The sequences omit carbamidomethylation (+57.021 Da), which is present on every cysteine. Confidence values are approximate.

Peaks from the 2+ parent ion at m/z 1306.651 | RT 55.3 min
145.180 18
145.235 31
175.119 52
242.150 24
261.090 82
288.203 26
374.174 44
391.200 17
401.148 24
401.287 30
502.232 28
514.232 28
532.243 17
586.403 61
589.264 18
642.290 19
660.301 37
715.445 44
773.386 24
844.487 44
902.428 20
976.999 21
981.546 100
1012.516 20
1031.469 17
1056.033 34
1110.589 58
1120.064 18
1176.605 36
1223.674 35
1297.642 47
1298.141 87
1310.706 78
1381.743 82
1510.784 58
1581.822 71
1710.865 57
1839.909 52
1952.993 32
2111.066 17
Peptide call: MELQSALEEAEASLEHEEGKILR (confidence 99%)
Modifications: none; Matched intensity: 92%; Cleavages seen: 20 of 22; Source protein: Myosin-7 (MYH7, P12883); Taxon: Homo sapiens; Neutral mass: 2611.287 Da; Order not fixed by the main ion series: M1-E2, G19-K20
Annotation: y1 = 175.119; internal-LQ = 242.150; b2 = 261.090; y2 = 288.203; b3 = 374.174; y3 = 401.287; b4 = 502.232; y5 = 586.403; b5 = 589.264; b6-H2O = 642.290; b6 = 660.301; y6 = 715.445; b7 = 773.386; y7 = 844.487; b8 = 902.428; y17^2+ = 976.999; y8 = 981.546; y18^2+ = 1012.516; b9 = 1031.469; y19^2+ = 1056.033; y9 = 1110.589; y20^2+ = 1120.064; y21^2+ = 1176.605; y10 = 1223.674; precursor-H2O^2+ = 1297.642; precursor-NH3^2+ = 1298.141; y11 = 1310.706; y12 = 1381.743; y13 = 1510.784; y14 = 1581.822; y15 = 1710.865; y16 = 1839.909; y17 = 1952.993; y19 = 2111.066

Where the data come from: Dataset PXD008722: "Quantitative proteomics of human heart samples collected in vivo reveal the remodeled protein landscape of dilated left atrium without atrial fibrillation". Sample source (organism): Homo sapiens. Sample details: material: right atrium biopsy; clinical group: mitral valve regurgitation; fraction: 5. Protein cleavage by trypsin. Spectra were recorded on Q Exactive using HCD fragmentation.